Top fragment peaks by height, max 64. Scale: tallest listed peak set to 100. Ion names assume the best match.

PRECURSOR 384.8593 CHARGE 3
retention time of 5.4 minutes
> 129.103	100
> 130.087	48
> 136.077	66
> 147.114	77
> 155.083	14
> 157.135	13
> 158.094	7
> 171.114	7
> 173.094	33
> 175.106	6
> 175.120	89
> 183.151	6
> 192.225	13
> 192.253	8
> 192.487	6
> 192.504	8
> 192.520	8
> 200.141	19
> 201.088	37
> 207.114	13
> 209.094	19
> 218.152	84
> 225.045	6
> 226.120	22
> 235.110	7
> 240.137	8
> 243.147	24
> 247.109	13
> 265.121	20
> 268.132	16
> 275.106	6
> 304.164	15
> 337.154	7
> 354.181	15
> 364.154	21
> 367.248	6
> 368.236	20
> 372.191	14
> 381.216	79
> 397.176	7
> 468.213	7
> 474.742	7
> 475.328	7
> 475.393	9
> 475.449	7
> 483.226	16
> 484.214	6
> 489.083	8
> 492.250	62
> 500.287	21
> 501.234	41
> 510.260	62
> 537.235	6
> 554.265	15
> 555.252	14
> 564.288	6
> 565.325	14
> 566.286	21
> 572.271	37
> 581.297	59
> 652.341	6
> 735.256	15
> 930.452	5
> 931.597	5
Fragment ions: 129.103 = y1-H2O; 130.087 = y1-NH3; 136.077 = immonium Y; 147.114 = y1; 173.094 = EA-CO internal; 200.141 = y2-H2O; 201.088 = EA internal; 207.114 = YA-CO internal; 218.152 = y2; 226.120 = b2-NH3; 235.110 = YA internal; 243.147 = b2; 354.181 = b3-H2O; 364.154 = AEY internal; 372.191 = b3; 381.216 = y3; 468.213 = b8 2+; 483.226 = b4-H2O; 492.250 = y4-H2O; 501.234 = b4; 510.260 = y4; 554.265 = b5-H2O; 572.271 = b5; 581.297 = y5; 652.341 = y6
Top candidate: NKEEAAEYAK
Confidence: 99%
Modifications: none
Elemental formula: C49H77N13O19
Monoisotopic mass: 1151.5459 Da
Matched intensity: 67%
Bond coverage: 8 of 9
Organism: Homo sapiens
Measured neutral mass: 1151.556 Da

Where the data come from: organism=Homo sapiens. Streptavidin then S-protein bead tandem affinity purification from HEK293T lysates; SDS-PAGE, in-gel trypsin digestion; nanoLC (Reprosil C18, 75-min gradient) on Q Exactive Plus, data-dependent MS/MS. Conditions of this sample: strain: HEK293T; material: cells; genotype: stable expression of C-terminal SFB-tagged SLX4IP; treatment: mitomycin C; dose: 100 ng/ml; time: 24 h; extract: tandem affinity purification (streptavidin and S-protein beads). Digest: trypsin. Fragmentation | HCD.